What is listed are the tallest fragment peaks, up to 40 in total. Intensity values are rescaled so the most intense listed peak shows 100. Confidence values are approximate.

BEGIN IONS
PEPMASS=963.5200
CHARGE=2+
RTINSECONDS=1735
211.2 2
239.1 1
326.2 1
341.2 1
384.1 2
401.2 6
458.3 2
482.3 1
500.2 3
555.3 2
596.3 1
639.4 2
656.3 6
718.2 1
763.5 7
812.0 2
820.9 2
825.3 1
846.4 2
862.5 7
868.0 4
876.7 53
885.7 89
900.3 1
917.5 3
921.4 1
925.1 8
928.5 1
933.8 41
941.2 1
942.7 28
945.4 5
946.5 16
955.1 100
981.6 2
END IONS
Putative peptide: RVGGANYQVPVEVRPER
Conf.: high
Close rivals: none found
Modified residues: none
Elemental formula: C83H136N28O25
Precursor mass error: +1.2 ppm
Species: Bacillus subtilis
Measured neutral mass: 1925.025 Da
Marked peaks: y3 401.2, y5 656.3, b14²⁺ 763.5, b15²⁺ 812.0, b8 846.4, b16²⁺ or y16-H2O²⁺ 876.7, y16²⁺ 885.7, a9 917.5, b9 945.4

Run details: Taxonomy: Bacillus subtilis subsp. subtilis NCIB 3610 = ATCC 6051 = DSM 10. The sample: strain: NCIB 3610; material: pellicle biofilm cells; time: 28 h. Peptides were generated by digestion with trypsin. Method used for fragmentation: HCD. Fragment tolerance: 0.5 m/z.